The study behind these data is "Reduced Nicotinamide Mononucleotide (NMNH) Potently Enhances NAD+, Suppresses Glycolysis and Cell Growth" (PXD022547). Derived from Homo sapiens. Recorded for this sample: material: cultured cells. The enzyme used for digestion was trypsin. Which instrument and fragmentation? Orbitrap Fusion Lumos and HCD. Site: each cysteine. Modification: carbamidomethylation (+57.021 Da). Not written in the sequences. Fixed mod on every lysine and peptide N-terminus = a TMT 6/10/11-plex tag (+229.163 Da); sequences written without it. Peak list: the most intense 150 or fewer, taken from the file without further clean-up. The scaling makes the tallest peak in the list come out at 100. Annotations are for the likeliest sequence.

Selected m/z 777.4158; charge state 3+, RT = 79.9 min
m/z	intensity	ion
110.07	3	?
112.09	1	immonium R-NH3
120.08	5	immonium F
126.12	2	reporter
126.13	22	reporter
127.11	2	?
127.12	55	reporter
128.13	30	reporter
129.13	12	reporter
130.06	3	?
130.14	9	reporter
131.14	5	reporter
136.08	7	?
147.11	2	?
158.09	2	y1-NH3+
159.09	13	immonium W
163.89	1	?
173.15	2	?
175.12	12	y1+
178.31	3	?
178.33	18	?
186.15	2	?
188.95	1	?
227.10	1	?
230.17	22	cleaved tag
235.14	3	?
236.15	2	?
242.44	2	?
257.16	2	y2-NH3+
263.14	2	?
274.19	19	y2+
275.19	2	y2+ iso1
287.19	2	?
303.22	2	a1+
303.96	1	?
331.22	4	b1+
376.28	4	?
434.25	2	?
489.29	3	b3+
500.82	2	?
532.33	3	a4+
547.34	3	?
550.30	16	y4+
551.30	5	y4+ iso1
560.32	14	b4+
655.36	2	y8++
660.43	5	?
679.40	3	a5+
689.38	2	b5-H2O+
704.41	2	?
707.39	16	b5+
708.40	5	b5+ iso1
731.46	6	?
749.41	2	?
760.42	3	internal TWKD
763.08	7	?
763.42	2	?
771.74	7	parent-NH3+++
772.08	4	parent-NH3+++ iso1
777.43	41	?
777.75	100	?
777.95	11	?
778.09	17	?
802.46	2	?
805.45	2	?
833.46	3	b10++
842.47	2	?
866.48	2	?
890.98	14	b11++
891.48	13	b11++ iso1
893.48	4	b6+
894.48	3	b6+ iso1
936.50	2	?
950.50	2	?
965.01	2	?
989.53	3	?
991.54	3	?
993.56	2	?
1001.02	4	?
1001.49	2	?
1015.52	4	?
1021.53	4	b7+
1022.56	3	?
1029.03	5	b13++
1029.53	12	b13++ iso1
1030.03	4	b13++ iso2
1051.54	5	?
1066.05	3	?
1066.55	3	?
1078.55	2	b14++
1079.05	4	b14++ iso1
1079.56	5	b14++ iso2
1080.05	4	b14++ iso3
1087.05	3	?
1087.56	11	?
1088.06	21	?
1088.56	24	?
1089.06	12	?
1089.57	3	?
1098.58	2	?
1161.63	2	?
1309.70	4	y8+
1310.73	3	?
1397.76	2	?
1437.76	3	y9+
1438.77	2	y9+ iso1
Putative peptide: TTGAFWQTWKDFEVR, 99%
Mods: only the fixed ones; Formula: C104[13C]8H162N24[15N]2O28; Calculated monoisotopic mass: 2329.2261 Da; Precursor mass error: -0.2 ppm; Matched intensity: 50%; Protein: Pre-mRNA-splicing factor SYF1 (XAB2, Q9HCS7); Species: Homo sapiens; Observed mass: 2329.226 Da; Residues the ladder does not order: T2-G3, T8-K10, F12-E13